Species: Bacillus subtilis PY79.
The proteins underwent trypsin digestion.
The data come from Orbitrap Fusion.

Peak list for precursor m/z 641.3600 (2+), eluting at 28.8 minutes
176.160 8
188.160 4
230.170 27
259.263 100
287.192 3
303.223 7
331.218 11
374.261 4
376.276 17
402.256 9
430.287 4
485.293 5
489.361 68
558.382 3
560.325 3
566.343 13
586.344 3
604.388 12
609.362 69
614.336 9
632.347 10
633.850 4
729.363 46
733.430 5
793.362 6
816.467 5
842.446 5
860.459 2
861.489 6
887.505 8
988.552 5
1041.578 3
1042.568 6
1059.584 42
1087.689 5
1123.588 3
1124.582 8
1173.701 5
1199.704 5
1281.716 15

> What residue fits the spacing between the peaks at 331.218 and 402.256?
The match is alanine (A): gap 71.038, residue mass 71.037.

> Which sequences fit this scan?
{"(+229.16)-TAM(+15.99)EN(+0.98)LK(+229.16)": "firm"}

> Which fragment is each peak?
609.36 is precursor-CH4SO²⁺ | 489.36 is y2 | 729.36 is b5-CH4SO | 230.17 is cleaved tag | 376.28 is y1 | 1281.72 is precursor | 604.39 is y3 | 331.22 is b1 | 614.34 is b4-CH4SO | 402.26 is b2 | 887.51 is y6-CH4SO | 303.22 is a1 | 793.36 is b5 | 842.45 is b6-CH4SO | 485.29 is b3-CH4SO | 733.43 is y4 | 816.47 is y5-CH4SO | 374.26 is a2

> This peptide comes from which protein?
Uncharacterized spore protein YtfJ (ytfJ, O34806), residues 12 to 18.